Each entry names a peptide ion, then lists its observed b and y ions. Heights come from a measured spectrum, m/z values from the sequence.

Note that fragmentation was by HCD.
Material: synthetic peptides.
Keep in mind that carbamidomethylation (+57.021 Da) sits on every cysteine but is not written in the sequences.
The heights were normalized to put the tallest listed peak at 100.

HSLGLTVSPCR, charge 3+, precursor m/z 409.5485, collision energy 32
175.119	21	y1
216.605	24	y3^2
225.098	22	b2
260.121	8	y4^2
305.171	3	b6^2
335.150	14	y2
338.182	6	b3
395.204	33	b4
398.222	1	b8^2
432.202	73	y3
508.288	28	b5
519.234	100	y4
609.336	17	b6
618.303	30	y5
708.404	2	b7
719.350	4	y6

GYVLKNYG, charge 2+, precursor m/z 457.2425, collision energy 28
221.092	81	b2
239.103	5	y2
320.160	27	b3
347.200	25	y6^2
353.146	14	y3
481.241	50	y4
594.325	100	y5
675.382	18	b6
693.393	85	y6

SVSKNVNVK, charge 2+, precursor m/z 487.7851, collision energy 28
147.113	19	y1
187.108	33	b2
246.181	7	y2
274.140	5	b3
351.219	5	y6^2
360.224	7	y3
365.198	4	b7^2
394.735	76	y7^2
402.235	2	b4
444.269	12	y8^2
459.293	6	y4
516.278	3	b5
573.336	30	y5
615.346	6	b6
701.430	14	y6
729.389	11	b7
788.462	100	y7
828.457	8	b8

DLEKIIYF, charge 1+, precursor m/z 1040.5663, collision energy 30
229.118	24	b2
329.150	4	y2
358.161	33	b3
486.256	31	b4
599.340	100	b5
683.413	6	y5
712.424	41	b6
875.487	11	b7